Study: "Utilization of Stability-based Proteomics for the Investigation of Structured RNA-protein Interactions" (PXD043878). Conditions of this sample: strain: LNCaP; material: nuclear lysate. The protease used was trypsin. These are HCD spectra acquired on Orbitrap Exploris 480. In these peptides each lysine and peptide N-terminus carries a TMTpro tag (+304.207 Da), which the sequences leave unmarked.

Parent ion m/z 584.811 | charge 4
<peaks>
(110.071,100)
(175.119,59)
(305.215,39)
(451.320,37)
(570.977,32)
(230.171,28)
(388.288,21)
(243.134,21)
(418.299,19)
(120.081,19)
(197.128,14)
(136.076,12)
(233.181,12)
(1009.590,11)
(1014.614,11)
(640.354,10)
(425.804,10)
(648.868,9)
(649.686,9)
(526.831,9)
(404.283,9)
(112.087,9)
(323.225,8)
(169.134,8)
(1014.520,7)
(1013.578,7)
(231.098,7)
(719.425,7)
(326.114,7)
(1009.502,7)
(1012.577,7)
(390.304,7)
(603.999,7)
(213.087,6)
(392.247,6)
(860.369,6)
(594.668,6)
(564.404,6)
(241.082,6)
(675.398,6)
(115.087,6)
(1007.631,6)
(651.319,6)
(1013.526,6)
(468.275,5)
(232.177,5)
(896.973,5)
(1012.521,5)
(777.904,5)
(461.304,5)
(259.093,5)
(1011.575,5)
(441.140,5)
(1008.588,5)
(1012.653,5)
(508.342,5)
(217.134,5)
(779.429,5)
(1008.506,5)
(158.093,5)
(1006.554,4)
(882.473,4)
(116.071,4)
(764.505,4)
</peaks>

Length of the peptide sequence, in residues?
The peptide is 14 residues long.

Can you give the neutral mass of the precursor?
2335.215 Da. Working: subtract the proton mass 1.00728 from the m/z, then multiply by 4.

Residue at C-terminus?
Leucine or isoleucine (L/I).

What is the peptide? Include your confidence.
LKSDEDEERVHEEL (99%)

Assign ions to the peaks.
418.299 (b1), 425.804 (b2(2+)), 526.831 (b4(2+)), 648.868 (b6(2+)), 777.904 (b8(2+)), 570.977 (b9(3+)), 603.999 (b10(3+)), 649.686 (b11(3+)), 243.134 (y2-18), 640.354 (b6-17(2+)), 390.304 (a1), 110.071 (immonium H), 112.087 (immonium R-17), 305.215 (whole tag)